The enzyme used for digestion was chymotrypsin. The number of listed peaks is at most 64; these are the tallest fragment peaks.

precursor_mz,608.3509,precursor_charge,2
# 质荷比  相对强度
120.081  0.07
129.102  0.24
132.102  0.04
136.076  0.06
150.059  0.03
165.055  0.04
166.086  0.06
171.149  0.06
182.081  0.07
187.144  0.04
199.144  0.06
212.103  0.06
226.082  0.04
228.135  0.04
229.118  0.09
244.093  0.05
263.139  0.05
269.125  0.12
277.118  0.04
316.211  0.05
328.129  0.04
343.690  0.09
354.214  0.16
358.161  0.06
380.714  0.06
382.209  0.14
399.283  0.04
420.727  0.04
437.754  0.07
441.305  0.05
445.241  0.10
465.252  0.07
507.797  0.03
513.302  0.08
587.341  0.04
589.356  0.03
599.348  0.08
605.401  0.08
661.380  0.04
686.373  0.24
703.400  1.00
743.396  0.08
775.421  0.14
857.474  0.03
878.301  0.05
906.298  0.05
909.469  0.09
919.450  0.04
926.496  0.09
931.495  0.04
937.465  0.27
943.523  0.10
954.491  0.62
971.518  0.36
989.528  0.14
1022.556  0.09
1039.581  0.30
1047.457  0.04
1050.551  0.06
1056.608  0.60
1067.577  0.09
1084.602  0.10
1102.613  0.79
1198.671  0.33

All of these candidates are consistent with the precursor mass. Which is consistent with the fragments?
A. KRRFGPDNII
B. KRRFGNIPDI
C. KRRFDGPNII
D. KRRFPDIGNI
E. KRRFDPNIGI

The answer is C, KRRFDGPNII. The counts of b and y ions that match are 6 for A, 4 for B, 9 for C, 4 for D and 6 for E.

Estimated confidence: very high
Fragment matches: F immonium at 120.08 | y1 at 132.10 | int GPN at 269.13 | b5-17^2+ at 343.69 | b6^2+ at 380.71 | int GPNI at 382.21 | b7-17^2+ at 420.73 | b3 at 441.31 | y5 at 513.30 | p-18^2+ at 599.35 | b5-17 at 686.37 | b5 at 703.40 | b6-17 at 743.40 | b7 at 857.47 | y8 at 931.50 | a8 at 943.52 | b8-17 at 954.49 | b8 at 971.52 | a9 at 1056.61 | b9-17 at 1067.58 | b9 at 1084.60